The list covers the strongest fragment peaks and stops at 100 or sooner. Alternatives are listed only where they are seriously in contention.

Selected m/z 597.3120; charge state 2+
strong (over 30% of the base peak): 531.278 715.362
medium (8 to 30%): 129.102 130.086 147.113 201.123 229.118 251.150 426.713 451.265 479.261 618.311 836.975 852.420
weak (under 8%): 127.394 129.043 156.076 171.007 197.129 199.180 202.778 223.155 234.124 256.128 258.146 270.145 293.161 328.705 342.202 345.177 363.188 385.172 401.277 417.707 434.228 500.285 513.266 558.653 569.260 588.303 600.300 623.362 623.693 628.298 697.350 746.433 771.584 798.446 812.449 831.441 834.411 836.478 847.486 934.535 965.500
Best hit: DLLHPSPASEK
Match probability: 0.99
Modified residues: none
Formula: C52H84N14O18
Explained intensity: 79%
Backbone bonds with an ion: 8 of 10
Source protein: 40S ribosomal protein S27 (LOC113499356, A0A7E5W4Q2)
Protein positions: 6-16
Taxon: Trichoplusia ni
Termini: one end was not made by the enzyme
Fragment ions:
129.102,y1-H2O
130.086,y1-NH3
147.113,y1
201.123,a2
223.155,int LH-CO
229.118,b2
251.150,int LH
256.128,int SPA
258.146,y2-H2O
342.202,b3
345.177,y3-H2O
363.188,y3
385.172,int PASE
417.707,y8-H2O++
426.713,y8++
434.228,y4
451.265,a4
479.261,b4
513.266,y5-H2O
531.278,y5
569.260,int PSPASE
588.303,precursor-H2O++
600.300,y6-H2O
618.311,y6
697.350,y7-H2O
715.362,y7
831.441,b8
834.411,y8-H2O
852.420,y8
965.500,y9

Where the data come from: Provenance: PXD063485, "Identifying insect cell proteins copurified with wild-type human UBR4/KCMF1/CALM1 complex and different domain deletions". Sample: Trichoplusia ni. Sample conditions: strain: High Five cells; material: purified recombinant human UBR4/KCMF1/CALM1 complex with copurified insect proteins; extract: HisTrap affinity and size-exclusion purification. Protease used: trypsin. Instrument used: Orbitrap Exploris 480. Fragmentation used: HCD.